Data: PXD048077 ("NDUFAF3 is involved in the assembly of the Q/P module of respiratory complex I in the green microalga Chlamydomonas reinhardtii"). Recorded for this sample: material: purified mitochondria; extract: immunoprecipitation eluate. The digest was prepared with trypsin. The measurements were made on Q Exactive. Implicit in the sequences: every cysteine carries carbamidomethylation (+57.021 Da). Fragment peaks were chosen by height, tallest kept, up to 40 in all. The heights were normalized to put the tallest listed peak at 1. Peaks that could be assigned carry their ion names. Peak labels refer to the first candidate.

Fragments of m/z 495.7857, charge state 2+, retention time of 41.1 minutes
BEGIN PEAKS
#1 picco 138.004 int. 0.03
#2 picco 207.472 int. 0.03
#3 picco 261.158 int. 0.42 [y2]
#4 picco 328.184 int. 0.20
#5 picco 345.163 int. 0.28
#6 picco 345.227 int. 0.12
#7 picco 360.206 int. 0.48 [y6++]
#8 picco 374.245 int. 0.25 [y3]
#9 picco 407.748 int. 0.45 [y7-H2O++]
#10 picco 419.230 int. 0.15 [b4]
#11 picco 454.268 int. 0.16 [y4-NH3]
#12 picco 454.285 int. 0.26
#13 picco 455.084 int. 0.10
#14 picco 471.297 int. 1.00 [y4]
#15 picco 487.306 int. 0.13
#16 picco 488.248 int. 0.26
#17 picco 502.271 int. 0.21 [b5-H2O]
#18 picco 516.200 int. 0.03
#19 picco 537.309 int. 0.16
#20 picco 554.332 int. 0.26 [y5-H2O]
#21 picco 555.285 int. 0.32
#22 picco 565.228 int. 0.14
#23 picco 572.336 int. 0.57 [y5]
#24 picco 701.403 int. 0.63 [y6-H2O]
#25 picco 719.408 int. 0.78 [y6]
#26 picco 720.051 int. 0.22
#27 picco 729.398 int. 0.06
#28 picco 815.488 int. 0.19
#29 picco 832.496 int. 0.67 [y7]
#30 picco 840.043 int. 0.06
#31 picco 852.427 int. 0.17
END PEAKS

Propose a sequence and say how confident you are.
GTLFTPLNK - 99%

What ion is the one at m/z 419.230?
m/z 419.230 is identified as b4, representing the first 4 residues (GTLF), charge 1+.